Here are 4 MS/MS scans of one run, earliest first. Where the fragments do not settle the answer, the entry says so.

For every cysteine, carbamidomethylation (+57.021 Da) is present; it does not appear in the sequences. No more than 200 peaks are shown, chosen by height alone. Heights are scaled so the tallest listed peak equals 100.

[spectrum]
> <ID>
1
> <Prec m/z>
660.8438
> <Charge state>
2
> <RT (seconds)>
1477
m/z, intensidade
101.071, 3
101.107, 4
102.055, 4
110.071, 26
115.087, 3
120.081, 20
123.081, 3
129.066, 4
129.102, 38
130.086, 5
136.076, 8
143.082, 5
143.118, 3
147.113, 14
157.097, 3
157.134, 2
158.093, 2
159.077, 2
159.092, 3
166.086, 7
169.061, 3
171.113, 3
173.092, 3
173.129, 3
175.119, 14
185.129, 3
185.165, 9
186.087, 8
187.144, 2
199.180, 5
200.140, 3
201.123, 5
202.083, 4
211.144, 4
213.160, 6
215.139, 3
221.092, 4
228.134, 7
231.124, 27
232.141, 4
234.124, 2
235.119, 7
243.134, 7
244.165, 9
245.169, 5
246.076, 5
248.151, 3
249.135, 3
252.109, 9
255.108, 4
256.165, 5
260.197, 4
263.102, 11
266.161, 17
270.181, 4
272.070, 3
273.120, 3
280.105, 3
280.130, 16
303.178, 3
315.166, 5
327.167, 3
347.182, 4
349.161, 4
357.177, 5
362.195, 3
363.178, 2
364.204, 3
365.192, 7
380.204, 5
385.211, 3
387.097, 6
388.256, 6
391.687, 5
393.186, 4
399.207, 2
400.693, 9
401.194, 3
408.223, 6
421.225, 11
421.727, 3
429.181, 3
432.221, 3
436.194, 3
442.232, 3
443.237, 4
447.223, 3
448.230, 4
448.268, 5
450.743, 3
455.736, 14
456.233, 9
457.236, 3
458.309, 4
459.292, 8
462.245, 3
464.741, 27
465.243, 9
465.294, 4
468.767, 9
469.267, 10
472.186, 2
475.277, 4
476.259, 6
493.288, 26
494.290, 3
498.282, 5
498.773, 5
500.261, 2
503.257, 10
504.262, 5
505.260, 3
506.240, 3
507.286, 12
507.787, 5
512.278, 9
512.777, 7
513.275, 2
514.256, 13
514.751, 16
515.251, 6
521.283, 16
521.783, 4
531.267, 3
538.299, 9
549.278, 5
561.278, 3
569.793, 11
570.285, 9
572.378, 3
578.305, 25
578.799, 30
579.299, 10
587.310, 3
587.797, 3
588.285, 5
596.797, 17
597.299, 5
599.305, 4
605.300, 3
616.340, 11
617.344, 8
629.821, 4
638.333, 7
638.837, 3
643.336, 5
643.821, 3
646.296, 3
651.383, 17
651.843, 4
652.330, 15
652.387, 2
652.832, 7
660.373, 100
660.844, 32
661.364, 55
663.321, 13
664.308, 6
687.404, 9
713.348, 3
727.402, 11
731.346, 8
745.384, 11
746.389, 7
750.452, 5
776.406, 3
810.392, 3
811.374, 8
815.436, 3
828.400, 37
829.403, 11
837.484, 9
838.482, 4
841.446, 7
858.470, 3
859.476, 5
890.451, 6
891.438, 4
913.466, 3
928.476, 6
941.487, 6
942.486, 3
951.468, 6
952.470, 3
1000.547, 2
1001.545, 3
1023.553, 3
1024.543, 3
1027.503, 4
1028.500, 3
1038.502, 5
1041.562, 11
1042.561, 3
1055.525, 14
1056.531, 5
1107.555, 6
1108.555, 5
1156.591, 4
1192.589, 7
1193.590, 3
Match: KHNLPHNSLNF
Match confidence: 99%
Calculated mass: 1319.6735 Da; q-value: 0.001; Precursor neutral mass: 1319.673 Da
Peak assignments: 166.086 y1; 280.130 y2; 731.346 y6; 828.400 y7; 941.487 y8; 1055.525 y9; 1192.589 y10; 596.797 y10^2; 266.161 b2; 380.204 b3; 493.288 b4; 727.402 b6; 364.204 b6^2; 841.446 b7; 421.225 b7^2; 928.476 b8; 464.741 b8^2; 1041.562 b9; 521.283 b9^2; 578.305 b10^2; 263.102 y2-17; 810.392 y7-18; 811.374 y7-17; 462.245 y8-18^2; 1038.502 y9-17; 587.797 y10-18^2; 588.285 y10-17^2; 248.151 b2-18; 249.135 b2-17; 362.195 b3-18; 363.178 b3-17; 475.277 b4-18; 476.259 b4-17; 455.736 b8-18^2; 1023.553 b9-18; 512.278 b9-18^2; 569.793 b10-17^2; 101.107 a1; 465.294 a4; 651.843 precursor-18^2; 652.330 precursor-17^2; 660.844 precursor^2; 173.129 internal SL-28; 200.140 internal NL-28; 201.123 internal SL; 202.083 internal NS; 211.144 internal LP; 228.134 internal NL; 235.119 internal PH; 252.109 internal HN; 315.166 internal NSL; 349.161 internal PHN; 365.192 internal HNL; 436.194 internal PHNS; 549.278 internal PHNSL; 663.321 internal PHNSLN; 110.071 H immonium; 120.081 F immonium; 421.727 b7^2 isotope; 465.243 b8^2 isotope; 494.290 b4 isotope; 512.777 b9-18^2 isotope; 513.275 b9-18^2 2nd isotope; 521.783 b9^2 isotope; 597.299 y10^2 isotope; 652.832 precursor-17^2 isotope; 829.403 y7 isotope; 942.486 y8 isotope; 1042.561 b9 isotope; 1056.531 y9 isotope; 1193.590 y10 isotope

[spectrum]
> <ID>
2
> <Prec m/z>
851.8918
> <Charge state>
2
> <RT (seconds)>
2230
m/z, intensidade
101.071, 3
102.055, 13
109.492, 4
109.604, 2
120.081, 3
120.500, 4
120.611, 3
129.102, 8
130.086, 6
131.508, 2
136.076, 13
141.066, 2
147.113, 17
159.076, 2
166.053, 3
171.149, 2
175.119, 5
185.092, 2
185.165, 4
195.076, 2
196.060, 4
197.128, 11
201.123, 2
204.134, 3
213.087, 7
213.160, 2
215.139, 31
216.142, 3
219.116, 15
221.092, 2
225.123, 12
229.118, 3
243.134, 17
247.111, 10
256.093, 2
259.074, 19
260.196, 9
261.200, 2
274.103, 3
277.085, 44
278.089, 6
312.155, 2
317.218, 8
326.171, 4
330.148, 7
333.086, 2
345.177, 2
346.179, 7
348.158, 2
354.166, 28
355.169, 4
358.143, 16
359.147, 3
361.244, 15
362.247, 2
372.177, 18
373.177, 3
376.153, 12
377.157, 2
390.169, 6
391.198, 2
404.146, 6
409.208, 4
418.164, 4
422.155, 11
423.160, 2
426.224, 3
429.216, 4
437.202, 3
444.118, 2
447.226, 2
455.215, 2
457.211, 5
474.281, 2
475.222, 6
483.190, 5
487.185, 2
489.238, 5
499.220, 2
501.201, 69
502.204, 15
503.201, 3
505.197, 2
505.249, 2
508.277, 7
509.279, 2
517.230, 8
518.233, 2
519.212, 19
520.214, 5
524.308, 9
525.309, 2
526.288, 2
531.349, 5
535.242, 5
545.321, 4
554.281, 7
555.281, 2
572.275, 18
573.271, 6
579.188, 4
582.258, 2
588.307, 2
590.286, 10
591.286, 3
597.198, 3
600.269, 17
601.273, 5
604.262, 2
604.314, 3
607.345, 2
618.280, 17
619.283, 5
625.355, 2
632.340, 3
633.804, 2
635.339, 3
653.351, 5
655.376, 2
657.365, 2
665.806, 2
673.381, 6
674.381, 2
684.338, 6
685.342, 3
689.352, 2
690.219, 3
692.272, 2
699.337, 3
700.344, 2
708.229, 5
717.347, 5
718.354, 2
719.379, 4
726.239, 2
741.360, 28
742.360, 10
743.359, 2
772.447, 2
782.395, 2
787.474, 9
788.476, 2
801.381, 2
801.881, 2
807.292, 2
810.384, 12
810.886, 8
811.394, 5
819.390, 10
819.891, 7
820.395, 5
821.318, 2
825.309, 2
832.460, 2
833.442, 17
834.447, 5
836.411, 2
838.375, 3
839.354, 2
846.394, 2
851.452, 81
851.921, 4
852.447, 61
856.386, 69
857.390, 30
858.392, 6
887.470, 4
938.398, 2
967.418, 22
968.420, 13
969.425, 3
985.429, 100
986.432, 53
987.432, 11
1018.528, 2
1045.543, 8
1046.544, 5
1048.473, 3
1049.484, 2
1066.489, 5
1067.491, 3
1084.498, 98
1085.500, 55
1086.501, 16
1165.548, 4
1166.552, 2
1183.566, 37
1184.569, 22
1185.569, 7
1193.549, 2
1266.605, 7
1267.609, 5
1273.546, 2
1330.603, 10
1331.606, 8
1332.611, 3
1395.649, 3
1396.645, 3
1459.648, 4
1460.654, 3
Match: ELEM[+15.9949]VVEN[+0.9840]GCYTLK as its M+1 isotope
Match confidence: 90%
Calculated mass: 1700.7637 Da; Precursor neutral mass: 1701.769 Da (M+1 peak)
Peak assignments: 147.113 y1; 260.196 y2; 361.244 y3; 524.308 y4; 684.338 y5; 741.360 y6; 856.386 y7; 985.429 y8; 1084.498 y9; 1183.566 y10; 1330.603 y11; 665.806 y11^2; 1459.648 y12; 243.134 b2; 372.177 b3; 519.212 b4; 618.280 b5; 717.347 b6; 846.394 b7; 129.102 y1-18; 130.086 y1-17; 838.375 y7-18; 839.354 y7-17; 967.418 y8-18; 1066.489 y9-18; 1165.548 y10-18; 1266.605 y11-64; 633.804 y11-64^2; 1395.649 y12-64; 225.123 b2-18; 354.166 b3-18; 455.215 b4-64; 501.201 b4-18; 554.281 b5-64; 600.269 b5-18; 653.351 b6-64; 699.337 b6-18; 782.395 b7-64; 102.055 a1; 215.139 a2; 590.286 a5; 689.352 a6; 819.390 precursor-64^2; 201.123 internal VE-28; 219.116 internal M[+15.9949]V-28; 229.118 internal VE; 247.111 internal M[+15.9949]V; 259.074 internal EM[+15.9949]-18; 277.085 internal EM[+15.9949]; 333.086 internal N[+0.9840]GC; 346.179 internal M[+15.9949]VV; 358.143 internal EM[+15.9949]V-18; 376.153 internal EM[+15.9949]V; 390.169 internal LEM[+15.9949]; 475.222 internal EM[+15.9949]VV; 489.238 internal LEM[+15.9949]V; 136.076 Y immonium; 216.142 a2 isotope; 261.200 y2 isotope; 278.089 internal EM[+15.9949] isotope; 355.169 b3-18 isotope; 359.147 internal EM[+15.9949]V-18 isotope; 362.247 y3 isotope; 373.177 b3 isotope; 377.157 internal EM[+15.9949]V isotope; 502.204 b4-18 isotope; 520.214 b4 isotope; 525.309 y4 isotope; 555.281 b5-64 isotope; 591.286 a5 isotope; 601.273 b5-18 isotope; 619.283 b5 isotope; 685.342 y5 isotope; 700.344 b6-18 isotope; 718.354 b6 isotope; 742.360 y6 isotope; 743.359 y6 2nd isotope; 819.891 precursor-64^2 isotope; 820.395 precursor-64^2 2nd isotope; 857.390 y7 isotope; 858.392 y7 2nd isotope; 968.420 y8-18 isotope; 969.425 y8-18 2nd isotope; 986.432 y8 isotope; 987.432 y8 2nd isotope; 1067.491 y9-18 isotope; 1085.500 y9 isotope; 1086.501 y9 2nd isotope; 1166.552 y10-18 isotope; 1184.569 y10 isotope; 1185.569 y10 2nd isotope; 1267.609 y11-64 isotope; 1331.606 y11 isotope; 1332.611 y11 2nd isotope; 1396.645 y12-64 isotope; 1460.654 y12 isotope

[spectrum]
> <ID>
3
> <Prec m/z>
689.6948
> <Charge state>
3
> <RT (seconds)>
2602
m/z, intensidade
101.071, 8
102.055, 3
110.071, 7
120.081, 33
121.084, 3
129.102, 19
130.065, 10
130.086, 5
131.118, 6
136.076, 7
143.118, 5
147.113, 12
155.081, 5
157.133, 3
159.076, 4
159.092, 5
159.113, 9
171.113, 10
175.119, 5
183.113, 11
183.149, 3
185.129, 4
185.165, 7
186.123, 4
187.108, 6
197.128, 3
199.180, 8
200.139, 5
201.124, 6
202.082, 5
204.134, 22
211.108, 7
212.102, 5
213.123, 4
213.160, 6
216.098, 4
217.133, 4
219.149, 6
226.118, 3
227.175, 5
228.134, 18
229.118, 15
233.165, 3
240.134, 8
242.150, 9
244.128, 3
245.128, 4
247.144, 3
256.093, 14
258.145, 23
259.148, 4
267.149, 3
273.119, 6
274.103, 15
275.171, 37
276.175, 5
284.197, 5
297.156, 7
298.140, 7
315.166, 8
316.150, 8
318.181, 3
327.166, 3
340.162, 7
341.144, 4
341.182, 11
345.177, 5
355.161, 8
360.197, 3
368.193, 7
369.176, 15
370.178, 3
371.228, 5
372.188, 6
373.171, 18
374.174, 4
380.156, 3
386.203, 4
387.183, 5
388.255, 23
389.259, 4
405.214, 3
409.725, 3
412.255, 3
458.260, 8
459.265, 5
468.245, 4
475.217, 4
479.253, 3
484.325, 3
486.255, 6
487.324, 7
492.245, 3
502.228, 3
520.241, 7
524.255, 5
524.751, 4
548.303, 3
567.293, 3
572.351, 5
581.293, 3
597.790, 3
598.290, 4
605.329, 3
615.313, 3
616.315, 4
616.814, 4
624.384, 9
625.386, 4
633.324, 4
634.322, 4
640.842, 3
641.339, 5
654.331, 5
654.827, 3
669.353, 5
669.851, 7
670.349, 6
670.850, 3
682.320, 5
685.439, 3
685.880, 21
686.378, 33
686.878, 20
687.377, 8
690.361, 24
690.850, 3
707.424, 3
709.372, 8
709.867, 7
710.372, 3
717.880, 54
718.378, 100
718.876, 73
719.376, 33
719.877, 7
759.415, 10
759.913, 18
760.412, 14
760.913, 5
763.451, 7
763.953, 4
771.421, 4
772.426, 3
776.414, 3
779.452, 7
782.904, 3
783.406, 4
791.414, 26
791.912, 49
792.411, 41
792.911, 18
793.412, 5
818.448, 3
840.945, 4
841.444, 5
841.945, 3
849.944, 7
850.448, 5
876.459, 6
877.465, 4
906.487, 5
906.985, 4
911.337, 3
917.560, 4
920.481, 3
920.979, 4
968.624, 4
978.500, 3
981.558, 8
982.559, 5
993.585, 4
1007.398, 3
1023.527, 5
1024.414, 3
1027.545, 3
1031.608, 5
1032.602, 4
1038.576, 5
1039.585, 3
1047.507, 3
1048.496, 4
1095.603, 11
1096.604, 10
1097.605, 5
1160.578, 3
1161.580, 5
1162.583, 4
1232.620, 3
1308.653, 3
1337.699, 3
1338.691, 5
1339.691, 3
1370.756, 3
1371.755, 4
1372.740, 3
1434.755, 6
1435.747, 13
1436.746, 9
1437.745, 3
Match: LN[+0.9840]SAVFPGGQGGPLM[+15.9949]HVIAGK
Match confidence: 70%
Precursor neutral mass: 2066.063 Da
Peak assignments: 147.113 y1; 204.134 y2; 275.171 y3; 388.255 y4; 487.324 y5; 624.384 y6; 771.421 y7; 981.558 y9; 1038.576 y10; 1095.603 y11; 548.303 y11^2; 640.842 y13^2; 1337.699 y14; 669.353 y14^2; 1434.755 y15; 717.880 y15^2; 791.414 y16^2; 840.945 y17^2; 876.459 y18^2; 229.118 b2; 316.150 b3; 387.183 b4; 486.255 b5; 633.324 b6; 129.102 y1-18; 130.086 y1-17; 186.123 y2-18; 187.108 y2-17; 258.145 y3-17; 371.228 y4-17; 707.424 y7-64; 917.560 y9-64; 1370.756 y15-64; 685.880 y15-64^2; 709.372 y15-17^2; 759.415 y16-64^2; 782.904 y16-17^2; 211.108 b2-18; 298.140 b3-18; 369.176 b4-18; 468.245 b5-18; 615.313 b6-18; 201.124 a2; 458.260 a5; 605.329 a6; 212.102 internal PGG; 242.150 internal IAG; 256.093 internal N[+0.9840]SA-18; 274.103 internal N[+0.9840]SA; 284.197 internal VIA; 318.181 internal AVF; 340.162 internal PGGQ; 373.171 internal N[+0.9840]SAV; 405.214 internal SAVF; 101.071 Q immonium; 110.071 H immonium; 120.081 F immonium; 121.084 F immonium isotope; 259.148 y3-17 isotope; 276.175 y3 isotope; 370.178 b4-18 isotope; 374.174 internal N[+0.9840]SAV isotope; 389.259 y4 isotope; 459.265 a5 isotope; 625.386 y6 isotope; 634.322 b6 isotope; 641.339 y13^2 isotope; 669.851 y14^2 isotope; 670.349 y14^2 2nd isotope; 670.850 y14^2 3rd isotope; 686.378 y15-64^2 isotope; 686.878 y15-64^2 2nd isotope; 687.377 y15-64^2 3rd isotope; 709.867 y15-17^2 isotope; 710.372 y15-17^2 2nd isotope; 772.426 y7 isotope; 783.406 y16-17^2 isotope; 791.912 y16^2 isotope; 792.411 y16^2 2nd isotope; 792.911 y16^2 3rd isotope; 841.444 y17^2 isotope; 841.945 y17^2 2nd isotope; 982.559 y9 isotope; 1039.585 y10 isotope; 1096.604 y11 isotope; 1097.605 y11 2nd isotope; 1338.691 y14 isotope; 1339.691 y14 2nd isotope; 1371.755 y15-64 isotope

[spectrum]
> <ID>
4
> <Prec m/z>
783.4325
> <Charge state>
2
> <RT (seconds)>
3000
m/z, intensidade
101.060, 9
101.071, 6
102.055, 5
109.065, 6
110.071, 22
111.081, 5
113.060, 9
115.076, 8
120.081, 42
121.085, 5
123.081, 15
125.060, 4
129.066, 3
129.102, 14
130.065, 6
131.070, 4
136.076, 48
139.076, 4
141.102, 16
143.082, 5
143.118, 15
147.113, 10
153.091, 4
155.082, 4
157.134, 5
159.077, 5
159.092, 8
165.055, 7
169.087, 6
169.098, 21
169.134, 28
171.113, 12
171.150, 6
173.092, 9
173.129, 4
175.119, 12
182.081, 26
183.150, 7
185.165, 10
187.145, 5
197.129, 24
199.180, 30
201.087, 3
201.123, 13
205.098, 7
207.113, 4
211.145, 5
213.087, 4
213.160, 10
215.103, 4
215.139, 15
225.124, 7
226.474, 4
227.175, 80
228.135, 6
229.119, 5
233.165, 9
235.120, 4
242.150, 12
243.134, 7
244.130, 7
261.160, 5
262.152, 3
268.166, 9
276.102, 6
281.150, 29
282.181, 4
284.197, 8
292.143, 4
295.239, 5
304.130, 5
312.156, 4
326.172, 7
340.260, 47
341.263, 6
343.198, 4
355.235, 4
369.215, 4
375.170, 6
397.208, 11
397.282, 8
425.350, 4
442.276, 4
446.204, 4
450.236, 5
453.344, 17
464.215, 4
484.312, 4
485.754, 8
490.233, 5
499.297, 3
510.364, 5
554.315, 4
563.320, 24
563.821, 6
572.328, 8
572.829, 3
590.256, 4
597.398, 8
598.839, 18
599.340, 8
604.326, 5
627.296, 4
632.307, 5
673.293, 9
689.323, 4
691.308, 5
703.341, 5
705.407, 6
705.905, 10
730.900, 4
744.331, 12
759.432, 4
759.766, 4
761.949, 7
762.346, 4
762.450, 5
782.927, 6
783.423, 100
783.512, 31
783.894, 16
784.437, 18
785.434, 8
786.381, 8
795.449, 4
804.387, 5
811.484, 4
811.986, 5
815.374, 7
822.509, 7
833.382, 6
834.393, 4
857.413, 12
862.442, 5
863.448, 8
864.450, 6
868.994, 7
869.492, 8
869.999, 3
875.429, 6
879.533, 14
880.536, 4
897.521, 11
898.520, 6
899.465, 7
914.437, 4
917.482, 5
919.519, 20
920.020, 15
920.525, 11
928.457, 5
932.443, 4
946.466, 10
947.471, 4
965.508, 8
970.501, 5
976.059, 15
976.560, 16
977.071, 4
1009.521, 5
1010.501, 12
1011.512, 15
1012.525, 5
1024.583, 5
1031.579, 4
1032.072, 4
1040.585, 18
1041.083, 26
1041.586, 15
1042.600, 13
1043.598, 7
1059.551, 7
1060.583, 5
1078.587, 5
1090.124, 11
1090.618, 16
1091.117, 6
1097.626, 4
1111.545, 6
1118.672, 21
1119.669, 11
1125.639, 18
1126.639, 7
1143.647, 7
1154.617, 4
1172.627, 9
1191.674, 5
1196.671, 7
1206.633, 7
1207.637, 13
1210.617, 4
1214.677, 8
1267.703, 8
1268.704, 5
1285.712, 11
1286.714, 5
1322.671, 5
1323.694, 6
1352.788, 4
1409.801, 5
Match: LLILGSGPAGYTAAVY
Match confidence: 99%
Calculated mass: 1564.8501 Da; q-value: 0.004; Precursor neutral mass: 1564.850 Da
Peak assignments: 182.081 y1; 281.150 y2; 227.175 b2; 340.260 b3; 453.344 b4; 510.364 b5; 597.398 b6; 822.509 b9; 879.533 b10; 1143.647 b12; 1214.677 b13; 1285.712 b14; 1024.583 b11-18; 1125.639 b12-18; 1196.671 b13-18; 1267.703 b14-18; 199.180 a2; 425.350 a4; 242.150 internal AAV; 244.130 internal TAA; 284.197 internal ILG; 343.198 internal TAAV; 397.282 internal LILG; 490.233 internal PAGYT; 136.076 Y immonium; 341.263 b3 isotope; 880.536 b10 isotope; 1126.639 b12-18 isotope; 1268.704 b14-18 isotope; 1286.714 b14 isotope

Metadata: Peptides were produced with trypsin as the protease. Instrument: Orbitrap Exploris 480 (fragmentation by HCD).